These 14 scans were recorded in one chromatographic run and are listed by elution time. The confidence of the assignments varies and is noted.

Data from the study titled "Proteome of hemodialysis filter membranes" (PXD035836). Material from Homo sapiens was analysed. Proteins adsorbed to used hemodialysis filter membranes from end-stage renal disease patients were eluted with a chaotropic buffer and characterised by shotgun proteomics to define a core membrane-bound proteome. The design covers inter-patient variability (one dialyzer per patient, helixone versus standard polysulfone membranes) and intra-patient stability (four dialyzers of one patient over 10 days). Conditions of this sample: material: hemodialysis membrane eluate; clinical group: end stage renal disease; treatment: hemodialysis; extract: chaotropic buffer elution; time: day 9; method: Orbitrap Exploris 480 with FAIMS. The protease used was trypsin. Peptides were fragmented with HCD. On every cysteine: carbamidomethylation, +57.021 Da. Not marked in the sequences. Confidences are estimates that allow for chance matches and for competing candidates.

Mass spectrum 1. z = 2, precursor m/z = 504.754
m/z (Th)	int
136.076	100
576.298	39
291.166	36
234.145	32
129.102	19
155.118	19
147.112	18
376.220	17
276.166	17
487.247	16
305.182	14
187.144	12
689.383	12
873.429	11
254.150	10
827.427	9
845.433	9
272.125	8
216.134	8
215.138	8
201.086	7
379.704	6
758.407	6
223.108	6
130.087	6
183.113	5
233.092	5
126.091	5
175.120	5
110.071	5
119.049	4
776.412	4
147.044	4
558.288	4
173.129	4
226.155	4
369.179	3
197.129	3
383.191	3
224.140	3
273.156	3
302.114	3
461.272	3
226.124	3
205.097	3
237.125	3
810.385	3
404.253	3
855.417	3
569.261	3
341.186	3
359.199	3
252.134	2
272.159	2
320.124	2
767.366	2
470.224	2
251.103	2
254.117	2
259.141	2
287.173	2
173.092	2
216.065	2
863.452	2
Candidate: YS(-18.01)SLAEAASK
Posterior probability: 0.45
Competing matches: YSS(-18.01)LAEAASK (0.40)
Taxon: Homo sapiens
Ion assignments (best match): 136.076 (Imm-Y) | 576.298 (y6) | 234.145 (y2) | 129.102 (y1-18) | 147.112 (y1) | 376.220 (y4) | 487.247 (y5-18) | 305.182 (y3) | 689.383 (y7) | 254.150 (internal SLA-18) | 827.427 (y9-18) | 845.433 (y9) | 272.125 (internal AEA) | 216.134 (y2-18) | 201.086 (internal AE) | 379.704 (y8-18^2) | 758.407 (y8-18) | 130.087 (y1-17) | 233.092 (b2) | 776.412 (y8) | 558.288 (y6-18) | 302.114 (b3-18) | 205.097 (a2) | 272.159 (internal SLA) | 320.124 (b3) | 287.173 (y3-18) | 173.092 (internal AE-28)

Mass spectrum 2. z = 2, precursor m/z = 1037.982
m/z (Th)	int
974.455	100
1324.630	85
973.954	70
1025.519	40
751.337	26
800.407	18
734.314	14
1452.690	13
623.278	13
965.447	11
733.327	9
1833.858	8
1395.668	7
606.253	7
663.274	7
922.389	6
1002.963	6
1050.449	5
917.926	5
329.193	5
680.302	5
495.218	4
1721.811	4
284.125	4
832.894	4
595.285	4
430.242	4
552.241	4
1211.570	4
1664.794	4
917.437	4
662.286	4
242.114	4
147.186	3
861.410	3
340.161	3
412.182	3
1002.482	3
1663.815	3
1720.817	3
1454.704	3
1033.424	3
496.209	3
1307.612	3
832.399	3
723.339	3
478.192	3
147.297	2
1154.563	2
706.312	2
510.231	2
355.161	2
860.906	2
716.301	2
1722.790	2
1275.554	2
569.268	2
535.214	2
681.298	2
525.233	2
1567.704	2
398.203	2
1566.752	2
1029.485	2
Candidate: AGP(+15.99)P(+15.99)GPNGAP(+15.99)GEPQPCLTGPR
Posterior probability: 0.75
Competing matches: n/a
Ion assignments: 974.455 (y19^2+i) | 1324.630 (y12) | 973.954 (y19^2) | 1025.519 (y9) | 751.337 (b9) | 800.407 (y7) | 734.314 (b9-17) | 1452.690 (y14) | 623.278 (b7) | 965.447 (y19-17^2) | 733.327 (b9-18) | 1833.858 (y18) | 1395.668 (y13) | 606.253 (b7-17) | 663.274 (b8-17) | 1050.449 (b12) | 329.193 (y3) | 680.302 (b8) | 495.218 (internal P(+15.99)P(+15.99)GPN) | 1721.811 (y17+i) | 284.125 (internal GP(+15.99)P(+15.99)) | 832.894 (y16^2+i) | 595.285 (a7) | 430.242 (y4) | 552.241 (internal P(+15.99)P(+15.99)GPNG) | 917.437 (y18^2) | 662.286 (b8-18) | 242.114 (b3) | 861.410 (y17^2+i) | 340.161 (internal PNGA) | 412.182 (b5) | 1720.817 (y17) | 1033.424 (b12-17) | 1307.612 (y12-17) | 832.399 (y16^2) | 723.339 (a9) | 1154.563 (y10) | 510.231 (internal P(+15.99)GPNGA) | 355.161 (b4) | 860.906 (y17^2) | 1275.554 (b14) | 569.268 (y10-17^2) | 525.233 (internal P(+15.99)GEPQ)

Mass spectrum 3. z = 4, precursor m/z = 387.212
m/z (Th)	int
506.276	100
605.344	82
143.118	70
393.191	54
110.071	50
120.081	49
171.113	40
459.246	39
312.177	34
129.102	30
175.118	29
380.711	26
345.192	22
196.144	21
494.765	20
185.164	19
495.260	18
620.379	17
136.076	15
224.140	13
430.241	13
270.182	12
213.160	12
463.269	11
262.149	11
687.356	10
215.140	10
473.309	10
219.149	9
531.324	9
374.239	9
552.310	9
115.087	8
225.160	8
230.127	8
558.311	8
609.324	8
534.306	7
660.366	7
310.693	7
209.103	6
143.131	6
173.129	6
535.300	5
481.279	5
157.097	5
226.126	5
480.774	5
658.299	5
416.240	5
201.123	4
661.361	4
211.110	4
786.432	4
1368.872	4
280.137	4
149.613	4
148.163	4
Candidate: QLLGS(-18.01)AHAVEVFHR
Posterior probability: 0.80
Competing matches: n/a
Ion assignments: 110.071 (Imm-H) | 120.081 (Imm-F) | 459.246 (y3) | 312.177 (y2) | 175.118 (y1) | 380.711 (b8^2) | 345.192 (b7^2) | 494.765 (b10^2) | 224.140 (b2-18) | 430.241 (b9^2) | 463.269 (b5-18) | 687.356 (y5) | 552.310 (b6) | 230.127 (y3^2) | 558.311 (y4) | 609.324 (b12-17^2) | 534.306 (b6-18) | 535.300 (b11-18^2) | 481.279 (b5) | 786.432 (y6)

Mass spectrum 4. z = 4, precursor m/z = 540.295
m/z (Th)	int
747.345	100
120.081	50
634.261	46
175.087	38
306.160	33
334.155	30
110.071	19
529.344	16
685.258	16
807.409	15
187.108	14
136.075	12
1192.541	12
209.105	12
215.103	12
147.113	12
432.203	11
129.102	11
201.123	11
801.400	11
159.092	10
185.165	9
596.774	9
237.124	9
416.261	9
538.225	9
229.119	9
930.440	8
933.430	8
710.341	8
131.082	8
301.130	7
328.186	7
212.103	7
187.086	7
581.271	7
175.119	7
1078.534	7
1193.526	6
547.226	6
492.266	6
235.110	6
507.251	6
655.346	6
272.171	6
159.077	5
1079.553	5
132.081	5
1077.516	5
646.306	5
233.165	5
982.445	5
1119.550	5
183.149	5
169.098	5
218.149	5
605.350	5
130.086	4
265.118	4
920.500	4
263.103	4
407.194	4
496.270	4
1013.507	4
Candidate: YHMLSRPQPPPDPLLLQR
Posterior probability: 0.75
Competing matches: n/a
Ion assignments: 110.071 (Imm-H) | 529.344 (y4) | 136.075 (Imm-Y) | 416.261 (y3) | 710.341 (b12^2) | 301.130 (b2) | 175.119 (y1) | 507.251 (b8^2)

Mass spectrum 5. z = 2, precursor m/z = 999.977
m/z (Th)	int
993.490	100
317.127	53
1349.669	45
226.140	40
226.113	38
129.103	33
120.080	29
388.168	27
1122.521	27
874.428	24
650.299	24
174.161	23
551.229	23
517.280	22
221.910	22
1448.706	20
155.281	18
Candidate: CGVAYVVQEPGDYEVSVK
Posterior probability: 0.90
Competing matches: n/a
Matched intensity: 62%
Taxon: Homo sapiens
Termini: one end was not made by the enzyme
Ion assignments: 993.490 (y9) | 317.127 (b3) | 1349.669 (y12) | 129.103 (y1-18) | 388.168 (b4) | 1122.521 (y10) | 650.299 (b6) | 551.229 (b5) | 1448.706 (y13)

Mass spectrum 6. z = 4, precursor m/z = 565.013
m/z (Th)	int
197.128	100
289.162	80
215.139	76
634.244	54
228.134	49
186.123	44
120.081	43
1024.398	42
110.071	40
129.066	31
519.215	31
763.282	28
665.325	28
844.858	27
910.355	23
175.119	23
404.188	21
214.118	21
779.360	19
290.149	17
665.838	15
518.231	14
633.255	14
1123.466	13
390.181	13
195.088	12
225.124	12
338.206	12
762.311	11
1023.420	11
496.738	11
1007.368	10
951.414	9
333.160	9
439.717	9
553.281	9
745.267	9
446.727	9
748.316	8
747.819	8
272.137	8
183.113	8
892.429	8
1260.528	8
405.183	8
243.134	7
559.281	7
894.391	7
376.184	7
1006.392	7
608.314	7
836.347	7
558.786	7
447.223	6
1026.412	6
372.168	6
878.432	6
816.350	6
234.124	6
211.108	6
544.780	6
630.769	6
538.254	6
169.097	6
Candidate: EIINVGHSFHVNFEDN(+0.98)DNR
Posterior probability: 0.95
Competing matches: n/a
Matched intensity: 67%
Taxon: Homo sapiens
Ion assignments: 289.162 (y2) | 215.139 (a2) | 634.244 (y5) | 228.134 (internal IN) | 186.123 (internal NV-28) | 120.081 (Imm-F) | 1024.398 (y8) | 110.071 (Imm-H) | 519.215 (y4) | 763.282 (y6) | 844.858 (y14^2) | 910.355 (y7) | 175.119 (y1) | 404.188 (y3) | 214.118 (internal NV) | 665.838 (b12-17^2) | 1123.466 (y9) | 195.088 (internal GH) | 225.124 (b2-18) | 338.206 (b3-18) | 1007.368 (y8-17) | 951.414 (y16^2) | 745.267 (y6-18) | 748.316 (y12^2+i) | 747.819 (y12^2) | 272.137 (y2-17) | 1260.528 (y10) | 243.134 (b2) | 559.281 (b10-17^2) | 894.391 (y15^2) | 1006.392 (y8-18) | 608.314 (b11-18^2) | 836.347 (y14-17^2) | 558.786 (b10-18^2) | 372.168 (internal HSF) | 816.350 (y13^2) | 630.769 (y10^2)

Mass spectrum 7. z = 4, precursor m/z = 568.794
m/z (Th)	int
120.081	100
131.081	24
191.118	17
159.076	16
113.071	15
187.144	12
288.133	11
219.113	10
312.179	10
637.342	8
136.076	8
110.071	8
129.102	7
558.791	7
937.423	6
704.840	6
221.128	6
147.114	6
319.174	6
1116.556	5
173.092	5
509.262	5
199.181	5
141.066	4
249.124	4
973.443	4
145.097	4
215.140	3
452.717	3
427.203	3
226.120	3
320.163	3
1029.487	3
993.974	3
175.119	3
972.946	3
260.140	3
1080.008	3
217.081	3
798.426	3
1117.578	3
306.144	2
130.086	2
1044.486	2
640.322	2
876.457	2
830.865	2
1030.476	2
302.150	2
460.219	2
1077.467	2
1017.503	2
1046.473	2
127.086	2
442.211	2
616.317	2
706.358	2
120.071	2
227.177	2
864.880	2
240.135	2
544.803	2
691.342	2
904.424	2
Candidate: (-18.01)-EGAIHREELVYELNPLDHR
Posterior probability: 0.45
Competing matches: n/a
Ion assignments: 312.179 (y2) | 637.342 (y5) | 136.076 (Imm-Y) | 110.071 (Imm-H) | 558.791 (b10^2) | 704.840 (b12^2) | 319.174 (y5^2) | 509.262 (b9^2) | 141.066 (a2) | 452.717 (b8^2) | 427.203 (y3) | 175.119 (y1) | 640.322 (b11^2) | 302.150 (b8^3) | 1017.503 (b9) | 904.424 (b8)

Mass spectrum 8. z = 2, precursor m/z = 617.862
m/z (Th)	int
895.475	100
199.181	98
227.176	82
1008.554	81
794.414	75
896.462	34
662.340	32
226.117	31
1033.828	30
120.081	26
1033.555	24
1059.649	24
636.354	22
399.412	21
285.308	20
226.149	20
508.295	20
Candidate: LLLTGTQLYGR
Posterior probability: 0.99
Competing matches: n/a
Matched intensity: 64%
Taxon: Homo sapiens
Termini: one end was not made by the enzyme
Ion assignments: 895.475 (y8) | 199.181 (a2) | 227.176 (b2) | 1008.554 (y9) | 794.414 (y7) | 636.354 (y5) | 508.295 (y4)

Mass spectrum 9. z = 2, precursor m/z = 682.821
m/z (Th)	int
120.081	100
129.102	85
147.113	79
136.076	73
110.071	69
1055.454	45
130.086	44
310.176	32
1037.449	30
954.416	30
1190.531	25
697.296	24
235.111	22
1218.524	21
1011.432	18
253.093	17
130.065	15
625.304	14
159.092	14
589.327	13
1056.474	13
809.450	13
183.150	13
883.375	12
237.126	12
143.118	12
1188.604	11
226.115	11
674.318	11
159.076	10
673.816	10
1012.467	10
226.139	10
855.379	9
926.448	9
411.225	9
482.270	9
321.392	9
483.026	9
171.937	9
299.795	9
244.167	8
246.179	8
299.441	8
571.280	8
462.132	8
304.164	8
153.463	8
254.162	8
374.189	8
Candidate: DFYRDWATYK
Posterior probability: 0.99
Competing matches: n/a
Matched intensity: 65%
Taxon: Homo sapiens
Termini: one end was not made by the enzyme
Ion assignments: 120.081 (Imm-F) | 129.102 (y1-18) | 147.113 (y1) | 136.076 (Imm-Y) | 1055.454 (b8) | 130.086 (y1-17) | 310.176 (y2) | 1037.449 (b8-18) | 954.416 (b7) | 1190.531 (a9) | 697.296 (b5) | 235.111 (a2) | 1218.524 (b9) | 625.304 (y9^2) | 159.092 (Imm-W) | 883.375 (b6) | 674.318 (precursor-18^2+i) | 673.816 (precursor-18^2) | 855.379 (a6) | 411.225 (y3)

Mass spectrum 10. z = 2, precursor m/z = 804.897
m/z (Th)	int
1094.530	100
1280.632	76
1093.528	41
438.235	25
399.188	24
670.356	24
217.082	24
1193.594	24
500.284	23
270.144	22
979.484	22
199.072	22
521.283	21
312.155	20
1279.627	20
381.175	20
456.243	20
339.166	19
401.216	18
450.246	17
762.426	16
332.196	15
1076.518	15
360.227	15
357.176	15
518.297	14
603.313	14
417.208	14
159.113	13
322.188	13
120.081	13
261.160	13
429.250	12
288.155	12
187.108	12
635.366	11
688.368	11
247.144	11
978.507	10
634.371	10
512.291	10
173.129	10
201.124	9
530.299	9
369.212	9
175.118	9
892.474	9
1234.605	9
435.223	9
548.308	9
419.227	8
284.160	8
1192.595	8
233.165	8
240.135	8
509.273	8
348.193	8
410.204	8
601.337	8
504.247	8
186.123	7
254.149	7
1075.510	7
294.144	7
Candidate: ESISVS(+27.99)SEQLAQFR
Posterior probability: 0.85
Competing matches: n/a
Matched intensity: 30%
Taxon: Homo sapiens
Ion assignments: 1093.528 (y9) | 399.188 (b4-18) | 217.082 (b2) | 270.144 (internal SIS-18) | 199.072 (b2-18) | 521.283 (y4) | 312.155 (b3-18) | 1279.627 (y11) | 450.246 (y3) | 762.426 (y6) | 322.188 (y2) | 120.081 (Imm-F) | 288.155 (internal SIS) | 978.507 (y8) | 634.371 (y5) | 175.118 (y1) | 1192.595 (y10) | 1075.510 (y9-18)

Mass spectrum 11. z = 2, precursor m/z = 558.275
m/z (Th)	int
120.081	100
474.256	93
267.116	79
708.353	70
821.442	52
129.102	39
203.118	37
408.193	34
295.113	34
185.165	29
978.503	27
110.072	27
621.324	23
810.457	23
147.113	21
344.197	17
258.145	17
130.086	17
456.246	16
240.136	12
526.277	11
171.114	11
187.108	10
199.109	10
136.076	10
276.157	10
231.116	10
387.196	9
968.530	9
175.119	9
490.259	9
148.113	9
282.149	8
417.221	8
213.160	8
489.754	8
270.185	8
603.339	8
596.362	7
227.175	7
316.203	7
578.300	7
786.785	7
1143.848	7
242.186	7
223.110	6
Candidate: M(+15.99)FLSFPTT(+27.99)K
Posterior probability: 0.85
Competing matches: n/a
Matched intensity: 67%
Ion assignments: 120.081 (Imm-F) | 474.256 (y4) | 267.116 (a2) | 708.353 (y6) | 821.442 (y7) | 129.102 (y1-18) | 408.193 (b3) | 295.113 (b2) | 621.324 (y5) | 147.113 (y1) | 344.197 (b3-64) | 258.145 (y2-18) | 130.086 (y1-17) | 456.246 (y4-18) | 526.277 (precursor-64^2) | 171.114 (internal PT-28) | 199.109 (internal PT) | 276.157 (y2) | 578.300 (b5-64)

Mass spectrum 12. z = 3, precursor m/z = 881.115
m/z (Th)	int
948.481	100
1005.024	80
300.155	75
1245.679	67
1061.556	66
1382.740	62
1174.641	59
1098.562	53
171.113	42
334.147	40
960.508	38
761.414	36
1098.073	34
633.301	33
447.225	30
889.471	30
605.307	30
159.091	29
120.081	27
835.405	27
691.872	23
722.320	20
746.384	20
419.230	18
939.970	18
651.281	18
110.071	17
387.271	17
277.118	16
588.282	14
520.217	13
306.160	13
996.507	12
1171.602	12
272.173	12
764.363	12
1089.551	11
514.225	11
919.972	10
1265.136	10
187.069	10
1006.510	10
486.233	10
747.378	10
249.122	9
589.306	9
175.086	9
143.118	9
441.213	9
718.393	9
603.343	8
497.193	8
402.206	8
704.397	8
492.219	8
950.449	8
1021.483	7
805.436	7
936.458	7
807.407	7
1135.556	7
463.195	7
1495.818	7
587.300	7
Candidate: LGEFWLGNDNIHALTAQGTSELRV
Posterior probability: 0.99
Competing matches: n/a
Matched intensity: 75%
Taxon: Homo sapiens
Termini: one end was not made by the enzyme
Ion assignments: 948.481 (y18^2) | 1005.024 (y19^2) | 300.155 (b3) | 1245.679 (y12) | 1061.556 (y10) | 1382.740 (y13) | 1174.641 (y11) | 171.113 (b2) | 960.508 (y9) | 761.414 (y7) | 1098.073 (y20^2) | 633.301 (b5) | 447.225 (b4) | 889.471 (y8) | 605.307 (a5) | 159.091 (Imm-W) | 120.081 (Imm-F) | 691.872 (y13^2) | 746.384 (b6) | 419.230 (a4) | 939.970 (y18-17^2) | 110.071 (Imm-H) | 387.271 (y3) | 277.118 (internal EF) | 520.217 (internal GEFW) | 996.507 (y19-17^2) | 1171.602 (y21^2) | 1089.551 (y20-17^2) | 919.972 (y17^2) | 249.122 (internal EF-28) | 143.118 (a2) | 718.393 (a6) | 603.343 (y5) | 704.397 (y6) | 805.436 (y15^2) | 463.195 (internal EFW) | 1495.818 (y14)

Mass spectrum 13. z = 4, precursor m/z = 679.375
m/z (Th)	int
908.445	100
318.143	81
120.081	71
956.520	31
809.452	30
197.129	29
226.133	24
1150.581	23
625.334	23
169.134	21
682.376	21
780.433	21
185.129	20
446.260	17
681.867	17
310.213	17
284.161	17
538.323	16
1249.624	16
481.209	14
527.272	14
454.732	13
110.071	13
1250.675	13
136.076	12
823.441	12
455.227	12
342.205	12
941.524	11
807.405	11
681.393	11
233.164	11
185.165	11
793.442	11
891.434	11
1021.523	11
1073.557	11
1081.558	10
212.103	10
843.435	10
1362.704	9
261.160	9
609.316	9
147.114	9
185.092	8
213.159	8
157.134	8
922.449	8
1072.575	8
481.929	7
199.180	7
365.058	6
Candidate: IALGPTGAQFLSPVIVEIPHFASHGR
Posterior probability: 0.90
Competing matches: n/a
Matched intensity: 67%
Taxon: Homo sapiens
Termini: one end was not made by the enzyme
Ion assignments: 908.445 (y8) | 120.081 (Imm-F) | 956.520 (b10) | 809.452 (b9) | 197.129 (internal PV) | 1150.581 (y10) | 625.334 (y11^2) | 169.134 (internal PV-28) | 185.129 (b2) | 681.867 (y12^2) | 310.213 (internal PVI) | 284.161 (internal SPV) | 538.323 (internal PVIVE) | 1249.624 (y11) | 527.272 (y5) | 454.732 (y8^2) | 110.071 (Imm-H) | 823.441 (y15^2) | 455.227 (internal PTGAQ) | 342.205 (internal IVE) | 681.393 (b8) | 233.164 (internal FL-28) | 185.165 (internal VI-28) | 891.434 (y8-17) | 1021.523 (y9) | 1081.558 (y20^2) | 1362.704 (y12) | 261.160 (internal FL) | 185.092 (internal SP) | 213.159 (internal VI) | 157.134 (a2) | 1072.575 (y20-18^2)

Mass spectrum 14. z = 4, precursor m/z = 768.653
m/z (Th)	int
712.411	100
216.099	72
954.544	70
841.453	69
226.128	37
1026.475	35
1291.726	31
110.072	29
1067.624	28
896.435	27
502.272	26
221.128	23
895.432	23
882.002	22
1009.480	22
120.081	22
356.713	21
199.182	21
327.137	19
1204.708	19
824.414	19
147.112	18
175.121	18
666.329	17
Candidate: SQEALHTQMLTAVQEISHLIEPLANAAR
Posterior probability: 0.90
Competing matches: n/a
Matched intensity: 76%
Taxon: Homo sapiens
Termini: one end was not made by the enzyme
Ion assignments: 712.411 (y7) | 216.099 (b2) | 954.544 (y9) | 841.453 (y8) | 1026.475 (b9) | 1291.726 (y12) | 110.072 (Imm-H) | 1067.624 (y10) | 502.272 (y5) | 895.432 (b8) | 356.713 (y7^2) | 327.137 (b3-18) | 1204.708 (y11) | 824.414 (y8-17) | 175.121 (y1) | 666.329 (b6)